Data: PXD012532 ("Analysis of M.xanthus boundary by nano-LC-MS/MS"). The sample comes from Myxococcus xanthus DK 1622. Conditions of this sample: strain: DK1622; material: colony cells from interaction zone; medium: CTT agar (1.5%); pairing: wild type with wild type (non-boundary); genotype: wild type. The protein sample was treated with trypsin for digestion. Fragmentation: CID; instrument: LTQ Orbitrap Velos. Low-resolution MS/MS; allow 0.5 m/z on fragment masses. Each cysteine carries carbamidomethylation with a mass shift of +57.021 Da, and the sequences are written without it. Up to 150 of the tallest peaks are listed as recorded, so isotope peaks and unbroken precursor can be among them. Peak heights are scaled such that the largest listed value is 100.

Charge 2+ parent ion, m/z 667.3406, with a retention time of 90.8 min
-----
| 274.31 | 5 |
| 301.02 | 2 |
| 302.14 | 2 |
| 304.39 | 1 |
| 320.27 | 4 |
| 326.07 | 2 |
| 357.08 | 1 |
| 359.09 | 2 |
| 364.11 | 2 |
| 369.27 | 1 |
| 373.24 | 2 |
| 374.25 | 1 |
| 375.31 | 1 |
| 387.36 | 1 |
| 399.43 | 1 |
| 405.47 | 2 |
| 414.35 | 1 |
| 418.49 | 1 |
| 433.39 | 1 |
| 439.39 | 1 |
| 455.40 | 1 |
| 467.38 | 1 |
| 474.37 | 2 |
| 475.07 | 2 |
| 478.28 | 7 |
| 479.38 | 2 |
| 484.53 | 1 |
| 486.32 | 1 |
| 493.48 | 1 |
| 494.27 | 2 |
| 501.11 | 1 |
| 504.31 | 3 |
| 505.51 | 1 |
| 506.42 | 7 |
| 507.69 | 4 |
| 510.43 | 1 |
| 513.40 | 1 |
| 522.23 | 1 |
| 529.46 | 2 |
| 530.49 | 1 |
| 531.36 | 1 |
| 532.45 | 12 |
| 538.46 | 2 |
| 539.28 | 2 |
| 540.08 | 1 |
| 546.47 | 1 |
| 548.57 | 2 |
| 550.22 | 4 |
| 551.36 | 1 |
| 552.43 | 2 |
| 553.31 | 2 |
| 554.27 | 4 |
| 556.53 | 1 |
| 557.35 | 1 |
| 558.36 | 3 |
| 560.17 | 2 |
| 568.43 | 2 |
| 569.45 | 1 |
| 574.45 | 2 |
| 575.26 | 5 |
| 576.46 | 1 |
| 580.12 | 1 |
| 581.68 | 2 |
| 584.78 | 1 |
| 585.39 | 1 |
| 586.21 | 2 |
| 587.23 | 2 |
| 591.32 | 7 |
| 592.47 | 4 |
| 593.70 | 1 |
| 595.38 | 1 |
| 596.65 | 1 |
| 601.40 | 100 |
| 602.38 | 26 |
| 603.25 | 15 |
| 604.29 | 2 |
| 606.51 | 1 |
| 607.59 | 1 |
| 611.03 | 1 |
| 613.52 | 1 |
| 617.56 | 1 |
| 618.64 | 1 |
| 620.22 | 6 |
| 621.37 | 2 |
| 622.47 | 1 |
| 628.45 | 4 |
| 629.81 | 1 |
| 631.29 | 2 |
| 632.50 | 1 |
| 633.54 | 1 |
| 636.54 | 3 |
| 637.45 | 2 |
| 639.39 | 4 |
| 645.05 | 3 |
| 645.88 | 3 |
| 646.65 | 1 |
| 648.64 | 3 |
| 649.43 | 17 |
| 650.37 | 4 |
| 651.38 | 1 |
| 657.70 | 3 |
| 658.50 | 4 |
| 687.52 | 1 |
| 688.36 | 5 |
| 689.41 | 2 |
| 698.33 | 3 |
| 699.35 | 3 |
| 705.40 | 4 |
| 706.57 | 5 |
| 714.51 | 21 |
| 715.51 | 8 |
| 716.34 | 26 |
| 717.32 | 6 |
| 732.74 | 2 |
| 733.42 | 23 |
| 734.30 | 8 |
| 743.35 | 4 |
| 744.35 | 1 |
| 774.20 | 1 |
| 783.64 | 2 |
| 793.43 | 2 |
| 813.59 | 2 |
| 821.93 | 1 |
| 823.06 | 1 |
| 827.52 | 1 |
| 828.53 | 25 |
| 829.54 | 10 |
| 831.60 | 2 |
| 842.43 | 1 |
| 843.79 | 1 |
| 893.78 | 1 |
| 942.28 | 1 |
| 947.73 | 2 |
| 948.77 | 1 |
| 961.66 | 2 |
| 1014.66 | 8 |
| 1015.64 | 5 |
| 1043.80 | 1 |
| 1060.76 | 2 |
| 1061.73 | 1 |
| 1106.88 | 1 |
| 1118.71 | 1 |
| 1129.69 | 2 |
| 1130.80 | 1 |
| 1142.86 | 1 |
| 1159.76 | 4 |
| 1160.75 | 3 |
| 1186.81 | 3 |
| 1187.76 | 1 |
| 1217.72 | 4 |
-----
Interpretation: FGDWNLPMVVR
Estimated probability: 99%
Elemental formula: C62H92N16O15S
Calculated monoisotopic mass: 1332.6649 Da
Precursor mass error: +1.3 ppm
Intensity explained: 53%
Bonds covered: 8 of 10
Taxon: Myxococcus xanthus
Order taken from the database: F1-D3
Fragment assignments:
  274.31 y2
  320.27 b3
  373.24 y3
  478.28 a4
  504.31 y4
  505.51 y4 isotope
  506.42 b4
  601.40 y5
  602.38 y5 isotope
  620.22 b5
  621.37 b5 isotope
  705.40 a6
  714.51 y6
  715.51 y6 isotope
  716.34 b6-NH3
  717.32 b6-NH3 isotope
  733.42 b6
  734.30 b6 isotope
  828.53 y7
  829.54 y7 isotope
  1014.66 y8
  1015.64 y8 isotope
  1159.76 b10
  1160.75 b10 isotope